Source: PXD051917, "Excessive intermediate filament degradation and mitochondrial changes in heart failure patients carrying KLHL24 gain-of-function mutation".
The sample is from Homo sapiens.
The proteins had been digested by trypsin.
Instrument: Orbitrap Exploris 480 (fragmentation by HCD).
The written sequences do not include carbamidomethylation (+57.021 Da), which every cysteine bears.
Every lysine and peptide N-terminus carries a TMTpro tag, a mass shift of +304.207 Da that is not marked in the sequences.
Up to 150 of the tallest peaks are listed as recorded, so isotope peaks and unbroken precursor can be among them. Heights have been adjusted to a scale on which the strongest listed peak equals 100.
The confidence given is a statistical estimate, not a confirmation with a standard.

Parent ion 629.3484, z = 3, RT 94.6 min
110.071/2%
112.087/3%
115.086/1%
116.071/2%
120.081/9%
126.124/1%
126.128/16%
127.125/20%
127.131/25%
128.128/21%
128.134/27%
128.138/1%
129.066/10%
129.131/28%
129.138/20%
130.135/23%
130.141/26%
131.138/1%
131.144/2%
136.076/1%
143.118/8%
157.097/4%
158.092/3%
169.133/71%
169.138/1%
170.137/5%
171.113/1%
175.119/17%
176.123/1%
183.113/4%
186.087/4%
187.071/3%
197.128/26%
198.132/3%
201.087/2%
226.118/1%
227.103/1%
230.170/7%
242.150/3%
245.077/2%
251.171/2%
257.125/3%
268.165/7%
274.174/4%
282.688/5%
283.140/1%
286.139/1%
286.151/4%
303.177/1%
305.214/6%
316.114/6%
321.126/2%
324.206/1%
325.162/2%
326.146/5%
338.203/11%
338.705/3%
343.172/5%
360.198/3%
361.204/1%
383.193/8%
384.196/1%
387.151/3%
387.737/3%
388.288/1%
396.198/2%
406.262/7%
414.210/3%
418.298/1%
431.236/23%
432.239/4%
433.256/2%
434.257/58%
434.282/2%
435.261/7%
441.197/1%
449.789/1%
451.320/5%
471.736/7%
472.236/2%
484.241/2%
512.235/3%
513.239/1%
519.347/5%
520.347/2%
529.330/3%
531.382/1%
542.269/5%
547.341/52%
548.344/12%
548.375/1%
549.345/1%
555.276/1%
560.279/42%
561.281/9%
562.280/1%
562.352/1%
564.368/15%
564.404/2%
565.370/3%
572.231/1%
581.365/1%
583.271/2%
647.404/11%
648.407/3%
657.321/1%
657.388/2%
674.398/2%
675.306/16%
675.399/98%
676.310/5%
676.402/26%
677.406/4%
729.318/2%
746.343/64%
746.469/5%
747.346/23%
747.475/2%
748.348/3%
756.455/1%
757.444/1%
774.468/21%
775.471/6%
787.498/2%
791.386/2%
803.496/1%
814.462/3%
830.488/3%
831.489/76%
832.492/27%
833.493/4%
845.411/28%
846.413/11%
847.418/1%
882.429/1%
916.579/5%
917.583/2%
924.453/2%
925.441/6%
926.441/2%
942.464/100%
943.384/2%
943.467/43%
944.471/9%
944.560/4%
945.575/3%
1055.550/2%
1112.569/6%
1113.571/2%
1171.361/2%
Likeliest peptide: ELQVGIPVADEAGQR (almost certain, 99%)
Theoretical neutral mass: 1885.0230 Da | Share of listed intensity explained: 90% | Backbone bonds with an ion: 14 of 14 | From protein: Sideroflexin-3 (SFXN3, Q9BWM7) | Residues: 199-213 | Measured neutral mass: 1885.023 Da | Order not fixed by the main ion series: none
Fragment assignments: [(112.087, "immonium R-NH3"), (126.124, "reporter ion"), (126.128, "reporter ion"), (127.125, "reporter ion"), (127.131, "reporter ion"), (128.128, "reporter ion"), (128.134, "reporter ion"), (128.138, "reporter ion"), (129.066, "int(AG)"), (129.131, "reporter ion"), (129.138, "reporter ion"), (130.135, "reporter ion"), (130.141, "reporter ion"), (131.138, "reporter ion"), (131.144, "reporter ion"), (143.118, "int(GI-CO)"), (157.097, "int(VG)"), (158.092, "y1-NH3"), (169.133, "int(PV-CO)"), (170.137, "int(PV-CO) isotope"), (171.113, "int(GI)"), (175.119, "y1"), (176.123, "y1 isotope"), (186.087, "int(GQ)"), (187.071, "int(AD)"), (197.128, "int(PV)"), (198.132, "int(PV) isotope"), (201.087, "int(EA)"), (242.150, "int(LQ)"), (245.077, "int(DE)"), (257.125, "int(AGQ)"), (268.165, "int(GIP)"), (286.139, "int(VAD)"), (286.151, "y2-NH3"), (303.177, "y2"), (305.214, "whole tag"), (316.114, "int(ADE)"), (343.172, "y3-NH3"), (360.198, "y3"), (361.204, "y3 isotope"), (383.193, "int(PVAD)"), (384.196, "int(PVAD) isotope"), (387.151, "int(ADEA)"), (406.262, "a1"), (414.210, "y4-NH3"), (431.236, "y4"), (432.239, "y4 isotope"), (434.257, "b1"), (435.261, "b1 isotope"), (471.736, "y9++"), (472.236, "y9++ isotope"), (512.235, "int(PVADE)"), (513.239, "int(PVADE) isotope"), (519.347, "a2"), (520.347, "a2 isotope"), (529.330, "b2-H2O"), (542.269, "y5-H2O"), (547.341, "b2"), (548.344, "b2 isotope"), (549.345, "b2 2nd isotope"), (560.279, "y5"), (561.281, "y5 isotope"), (562.280, "y5 2nd isotope"), (583.271, "int(PVADEA)"), (647.404, "a3"), (648.407, "a3 isotope"), (657.388, "b3-H2O"), (675.306, "y6"), (675.399, "b3"), (676.310, "y6 isotope"), (676.402, "b3 isotope"), (677.406, "b3 2nd isotope"), (729.318, "y7-NH3"), (746.343, "y7"), (746.469, "a4"), (747.346, "y7 isotope"), (747.475, "a4 isotope"), (748.348, "y7 2nd isotope"), (756.455, "b4-H2O"), (757.444, "b4-NH3"), (774.468, "b4"), (775.471, "b4 isotope"), (803.496, "a5"), (814.462, "b5-NH3"), (831.489, "b5"), (832.492, "b5 isotope"), (833.493, "b5 2nd isotope"), (845.411, "y8"), (846.413, "y8 isotope"), (847.418, "y8 2nd isotope"), (924.453, "y9-H2O"), (925.441, "y9-NH3"), (926.441, "y9-NH3 isotope"), (942.464, "y9"), (943.467, "y9 isotope"), (944.471, "y9 2nd isotope"), (1055.550, "y10"), (1112.569, "y11"), (1113.571, "y11 isotope")]